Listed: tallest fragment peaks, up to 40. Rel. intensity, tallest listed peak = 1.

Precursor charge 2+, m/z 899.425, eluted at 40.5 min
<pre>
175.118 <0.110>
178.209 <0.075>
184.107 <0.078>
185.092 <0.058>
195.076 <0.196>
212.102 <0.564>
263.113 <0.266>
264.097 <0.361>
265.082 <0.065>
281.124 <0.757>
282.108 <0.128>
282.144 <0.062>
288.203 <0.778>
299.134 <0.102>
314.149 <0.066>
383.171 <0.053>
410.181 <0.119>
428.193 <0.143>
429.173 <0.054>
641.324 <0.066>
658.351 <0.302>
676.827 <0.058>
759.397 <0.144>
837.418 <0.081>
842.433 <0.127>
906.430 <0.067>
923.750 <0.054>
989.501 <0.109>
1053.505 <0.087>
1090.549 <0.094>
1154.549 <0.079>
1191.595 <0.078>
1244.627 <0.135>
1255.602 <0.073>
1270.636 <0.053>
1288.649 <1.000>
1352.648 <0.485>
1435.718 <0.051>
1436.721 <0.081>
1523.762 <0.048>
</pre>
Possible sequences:
- NPSFPTTFM[Oxidation]TPGTDIR (99%)
Calculated monoisotopic mass: 1796.8403 Da; Matched intensity: 80%; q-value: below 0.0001; Protein match: SusC-like TonB-dependent receptor (Fjoh_2711, A5FGE4)
Peak identities: 1288.649 y12-CH4SO, 288.203 y2, 281.124 b3-H2O, 212.102 b2, 1352.648 y12, 658.351 y6, 195.076 b2-NH3, 759.397 y7, 428.193 b4-H2O, 282.108 b3-NH3, 842.433 y8-CH4SO, 175.118 y1, 989.501 y9-CH4SO, 299.134 b3, 1090.549 y10-CH4SO, 1053.505 y9, 1436.721 y13-CH4SO isotope, 1154.549 y10, 184.107 a2, 1191.595 y11-CH4SO, 1255.602 y11, 906.430 y8, 641.324 y6-NH3, 676.827 y12^2+, 185.092 int PS, 429.173 b4-NH3, 1435.718 y13-CH4SO

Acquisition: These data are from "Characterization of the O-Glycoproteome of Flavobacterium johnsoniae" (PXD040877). In terms of species, the sample is from Flavobacterium johnsoniae UW101. Proteins were subjected to digestion with trypsin. Acquisition was done on Orbitrap Fusion Lumos.